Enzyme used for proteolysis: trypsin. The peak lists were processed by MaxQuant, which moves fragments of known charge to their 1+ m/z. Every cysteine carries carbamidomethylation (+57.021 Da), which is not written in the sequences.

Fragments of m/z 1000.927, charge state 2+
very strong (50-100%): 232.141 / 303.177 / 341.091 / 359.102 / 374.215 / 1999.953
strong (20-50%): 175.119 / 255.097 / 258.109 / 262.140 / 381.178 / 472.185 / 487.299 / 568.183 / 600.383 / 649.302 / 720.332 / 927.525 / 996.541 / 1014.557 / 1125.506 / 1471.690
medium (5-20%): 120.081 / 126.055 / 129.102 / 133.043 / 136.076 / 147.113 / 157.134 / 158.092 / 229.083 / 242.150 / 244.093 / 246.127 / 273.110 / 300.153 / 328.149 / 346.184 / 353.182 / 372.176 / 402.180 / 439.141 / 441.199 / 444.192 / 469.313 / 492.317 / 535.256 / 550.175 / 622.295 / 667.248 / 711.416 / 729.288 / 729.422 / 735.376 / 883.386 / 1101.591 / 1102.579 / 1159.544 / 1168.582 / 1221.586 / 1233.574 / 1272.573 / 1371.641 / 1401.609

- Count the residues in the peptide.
  16 amino acid residues.

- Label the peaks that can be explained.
  - 120.081: imm F
- 129.102: y1-18
- 133.043: imm C(cam)
- 136.076: imm Y
- 147.113: y1
- 262.140: y2
- 341.091: b3-18
- 359.102: b3
- 402.180: internal-CLQ
- 444.192: a4
- 472.185: b4
- 535.256: y4
- 649.302: y5
- 720.332: y6
- 729.288: b6
- 1125.506: y9
- 1272.573: y10
- 1401.609: y11

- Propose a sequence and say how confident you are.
  (-17.03)-QSCLQEFNQYANCIDK (99%)

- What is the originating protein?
  NADH dehydrogenase [ubiquinone] 1 alpha subcomplex subunit 8 (LOC118280021, A0A2H1VPT1, Spodoptera frugiperda), residues 78 to 93.